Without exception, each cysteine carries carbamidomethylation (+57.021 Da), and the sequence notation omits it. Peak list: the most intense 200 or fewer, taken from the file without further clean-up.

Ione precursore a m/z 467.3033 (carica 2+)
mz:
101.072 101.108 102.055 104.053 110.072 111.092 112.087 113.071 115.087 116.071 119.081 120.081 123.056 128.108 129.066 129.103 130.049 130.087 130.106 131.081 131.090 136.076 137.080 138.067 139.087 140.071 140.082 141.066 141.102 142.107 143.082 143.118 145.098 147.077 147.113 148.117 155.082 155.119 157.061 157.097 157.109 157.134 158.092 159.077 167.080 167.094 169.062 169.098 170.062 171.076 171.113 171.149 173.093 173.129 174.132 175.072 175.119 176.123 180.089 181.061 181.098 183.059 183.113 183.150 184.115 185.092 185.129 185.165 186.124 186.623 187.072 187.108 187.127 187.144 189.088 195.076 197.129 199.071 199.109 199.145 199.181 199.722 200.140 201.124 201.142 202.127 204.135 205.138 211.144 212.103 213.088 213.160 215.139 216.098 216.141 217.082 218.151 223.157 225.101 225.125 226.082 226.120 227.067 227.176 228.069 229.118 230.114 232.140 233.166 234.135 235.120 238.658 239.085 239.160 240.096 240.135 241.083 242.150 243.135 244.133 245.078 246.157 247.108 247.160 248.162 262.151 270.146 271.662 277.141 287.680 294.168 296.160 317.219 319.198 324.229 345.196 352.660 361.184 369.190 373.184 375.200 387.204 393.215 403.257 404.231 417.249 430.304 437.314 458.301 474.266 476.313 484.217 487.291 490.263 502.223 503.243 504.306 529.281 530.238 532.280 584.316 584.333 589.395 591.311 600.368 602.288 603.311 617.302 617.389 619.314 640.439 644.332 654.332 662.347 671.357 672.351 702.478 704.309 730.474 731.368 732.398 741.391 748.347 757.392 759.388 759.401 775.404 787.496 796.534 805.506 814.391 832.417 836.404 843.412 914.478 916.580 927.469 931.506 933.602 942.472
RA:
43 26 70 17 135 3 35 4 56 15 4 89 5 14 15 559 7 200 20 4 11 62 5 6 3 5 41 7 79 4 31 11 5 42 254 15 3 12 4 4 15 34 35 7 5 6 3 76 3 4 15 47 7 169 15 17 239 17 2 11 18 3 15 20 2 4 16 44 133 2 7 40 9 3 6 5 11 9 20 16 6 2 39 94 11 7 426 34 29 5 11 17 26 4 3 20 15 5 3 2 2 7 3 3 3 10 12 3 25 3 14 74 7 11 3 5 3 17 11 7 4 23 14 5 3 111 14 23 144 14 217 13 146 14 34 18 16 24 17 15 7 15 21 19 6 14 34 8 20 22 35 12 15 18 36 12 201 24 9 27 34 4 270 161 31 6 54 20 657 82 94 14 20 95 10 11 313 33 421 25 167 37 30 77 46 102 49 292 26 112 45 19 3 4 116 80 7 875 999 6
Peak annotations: 101.108 Imm-K, 110.072 Imm-H, 112.087 Imm-R-NH3, 129.103 y(1)-H2O, 130.087 y(1)-NH3, 130.106 y(1)-H2O M+1, 131.090 y(1)-NH3 M+1, 147.113 y(1), 148.117 y(1) M+1, 186.124 y(2)-H2O, 187.108 y(2)-NH3, 204.135 y(2), 205.138 y(2) M+1, 277.141 b(2)-NH3, 294.168 b(2), 317.219 y(3), 324.229 internal-PIL, 430.304 y(4), 437.314 internal-PILL, 458.301 precursor-H2O++, 476.313 a(4), 504.306 b(4), 589.395 a(5), 600.368 b(5)-NH3, 617.389 b(5), 640.439 y(6), 702.478 a(6), 730.474 b(6), 787.496 b(7), 796.534 y(7), 933.602 precursor
Match: HRPILLGK - confident, 99%
Error: +0.1 ppm | Bond coverage: 6 of 7

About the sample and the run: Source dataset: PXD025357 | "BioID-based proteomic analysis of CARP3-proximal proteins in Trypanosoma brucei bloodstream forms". Sample origin: Trypanosoma brucei. Sample details: material: cells; time: bloodstream form. Protein digestion was performed with trypsin. Data acquired on Q Exactive. Note that fragments of known charge are reported as if singly charged.